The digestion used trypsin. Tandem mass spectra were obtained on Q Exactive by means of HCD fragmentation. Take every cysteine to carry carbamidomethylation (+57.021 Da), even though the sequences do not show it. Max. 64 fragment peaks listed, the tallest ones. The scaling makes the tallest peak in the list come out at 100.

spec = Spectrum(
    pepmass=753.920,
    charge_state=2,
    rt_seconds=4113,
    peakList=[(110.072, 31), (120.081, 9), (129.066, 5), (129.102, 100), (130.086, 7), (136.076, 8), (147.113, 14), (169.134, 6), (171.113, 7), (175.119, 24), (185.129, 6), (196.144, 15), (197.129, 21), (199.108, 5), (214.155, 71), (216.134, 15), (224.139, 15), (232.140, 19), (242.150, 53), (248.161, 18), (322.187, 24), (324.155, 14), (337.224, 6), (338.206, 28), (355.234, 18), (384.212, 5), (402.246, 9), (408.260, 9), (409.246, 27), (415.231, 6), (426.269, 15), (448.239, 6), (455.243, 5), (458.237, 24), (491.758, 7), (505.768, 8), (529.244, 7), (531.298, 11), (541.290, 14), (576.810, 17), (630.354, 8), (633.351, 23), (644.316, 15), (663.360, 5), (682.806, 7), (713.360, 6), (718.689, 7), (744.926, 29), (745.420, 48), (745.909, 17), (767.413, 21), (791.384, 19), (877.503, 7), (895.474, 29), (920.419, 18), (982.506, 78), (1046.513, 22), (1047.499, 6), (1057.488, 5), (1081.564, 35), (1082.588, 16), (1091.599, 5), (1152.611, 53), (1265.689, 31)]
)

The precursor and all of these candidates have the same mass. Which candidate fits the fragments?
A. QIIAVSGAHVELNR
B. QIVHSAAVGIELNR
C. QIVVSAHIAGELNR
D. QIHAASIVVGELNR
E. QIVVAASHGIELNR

A fits best. Matched b and y fragment ions: 17 for A, 6 for B, 7 for C, 6 for D and 6 for E.

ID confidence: confident
Matched peaks: 110.072 imm(H), 129.066 int. GA, 171.113 int. AV, 175.119 y1, 185.129 int. IA, 214.155 a2, 224.139 b2-H2O, 242.150 b2, 337.224 b3-H2O, 338.206 b3-NH3, 355.234 b3, 402.246 y3, 408.260 b4-H2O, 409.246 b4-NH3, 426.269 b4, 448.239 y8++, 491.758 y9++, 541.290 y10++, 576.810 y11++, 630.354 y5, 633.351 y12++, 744.926 parent-H2O++, 767.413 y6, 895.474 y8, 982.506 y9, 1081.564 y10, 1152.611 y11, 1265.689 y12